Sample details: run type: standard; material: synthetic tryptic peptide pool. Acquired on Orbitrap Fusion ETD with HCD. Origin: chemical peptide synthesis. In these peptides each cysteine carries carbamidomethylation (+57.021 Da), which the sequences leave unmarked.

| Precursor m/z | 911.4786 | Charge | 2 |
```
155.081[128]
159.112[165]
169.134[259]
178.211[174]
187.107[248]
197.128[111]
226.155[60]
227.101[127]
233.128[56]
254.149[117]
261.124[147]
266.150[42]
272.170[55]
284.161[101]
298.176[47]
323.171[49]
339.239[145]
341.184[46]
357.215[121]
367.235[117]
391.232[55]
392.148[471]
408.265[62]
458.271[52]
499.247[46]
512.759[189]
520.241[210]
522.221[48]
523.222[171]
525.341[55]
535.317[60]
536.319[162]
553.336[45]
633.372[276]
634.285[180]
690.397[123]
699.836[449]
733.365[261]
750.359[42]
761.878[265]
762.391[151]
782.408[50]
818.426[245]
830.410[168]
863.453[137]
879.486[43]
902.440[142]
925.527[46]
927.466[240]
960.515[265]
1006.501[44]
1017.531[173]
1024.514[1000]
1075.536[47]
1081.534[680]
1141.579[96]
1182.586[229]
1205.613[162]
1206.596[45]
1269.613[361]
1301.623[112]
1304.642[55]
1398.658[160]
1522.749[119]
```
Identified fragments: 392.148: y3, 520.241: y4, 634.285: y5, 733.365: y6, 830.410: y7, 927.466: y8, 1024.514: y9, 512.759: y9(2+), 1081.534: y10, 1182.586: y11, 1269.613: y12, 1522.749: y15, 761.878: y15(2+), 818.426: y16(2+), 187.107: b2, 357.215: b4, 553.336: b6, 863.453: y8-CH4SO, 960.515: y9-CH4SO, 1006.501: y9-H2O, 1017.531: y10-CH4SO, 1205.613: y12-CH4SO, 535.317: b6-H2O, 159.112: a2, 525.341: a6, 879.486: parent-CH4SO(2+), 155.081: int. GP, 169.134: int. PV-CO, 197.128: int. PV, 226.155: int. KP, 227.101: int. PE, 254.149: int. GPV, 266.150: int. PVS-H2O, 284.161: int. PVS, 341.184: int. GPVS, 367.235: int. VLGP, 391.232: int. PPPV, 536.319: int. PPVNK, 633.372: int. PPPVNK, 762.391: y15(2+) isotope
Best hit: SVLGPVSTGPPPVNKPEM[Oxidation] [firm, 99%]
Modified residues: oxidation on M18
Calculated mass: 1820.9342 Da
Intensity explained: 77%
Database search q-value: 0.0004
Stretches of unproven order: S1-V2, P5-V6, P16-M18